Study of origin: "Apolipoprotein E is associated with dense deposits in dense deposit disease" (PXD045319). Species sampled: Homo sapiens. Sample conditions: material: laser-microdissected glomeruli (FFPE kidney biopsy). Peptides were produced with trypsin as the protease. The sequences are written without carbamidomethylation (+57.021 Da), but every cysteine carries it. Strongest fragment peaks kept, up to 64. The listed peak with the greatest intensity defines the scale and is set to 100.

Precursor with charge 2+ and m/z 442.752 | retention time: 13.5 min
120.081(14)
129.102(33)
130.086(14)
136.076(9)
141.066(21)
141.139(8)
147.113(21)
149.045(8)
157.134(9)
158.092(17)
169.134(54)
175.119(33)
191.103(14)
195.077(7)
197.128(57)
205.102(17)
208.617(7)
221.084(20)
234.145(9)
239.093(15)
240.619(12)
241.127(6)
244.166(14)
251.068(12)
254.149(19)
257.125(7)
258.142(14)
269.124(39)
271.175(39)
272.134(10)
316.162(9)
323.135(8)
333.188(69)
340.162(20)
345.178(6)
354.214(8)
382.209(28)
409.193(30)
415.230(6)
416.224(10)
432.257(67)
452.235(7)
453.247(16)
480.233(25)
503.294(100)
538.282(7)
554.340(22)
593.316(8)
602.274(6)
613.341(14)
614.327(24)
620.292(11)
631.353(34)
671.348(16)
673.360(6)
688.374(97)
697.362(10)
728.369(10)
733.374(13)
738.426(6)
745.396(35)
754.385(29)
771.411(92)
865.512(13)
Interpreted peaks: y1-NH3 (158.09), a2 (169.13), y1 (175.12), b2 (197.13), b3 (254.15), GQA internal (257.13), VGT internal (258.14), y3-NH3 (316.16), y3 (333.19), a4 (354.21), b4 (382.21), y4-NH3 (415.23), y4 (432.26), b5 (453.25), y5 (503.29), y6-H2O (613.34), y6-NH3 (614.33), y6 (631.35), y7-NH3 (671.35), y7 (688.37), y8-NH3 (728.37), y8 (745.40)
Peptide candidates:
1) (+26.02)-LGGQAVGTR (90%)
Mods: an acetaldehyde adduct on the N-terminus
Share of listed intensity explained: 52%
Backbone bonds with an ion: 7 of 8
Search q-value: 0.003
Protein match: Laminin subunit alpha-5 (LAMA5, O15230)
Protein positions: 2250-2258
Organism: Homo sapiens
Order taken from the database: G7-T8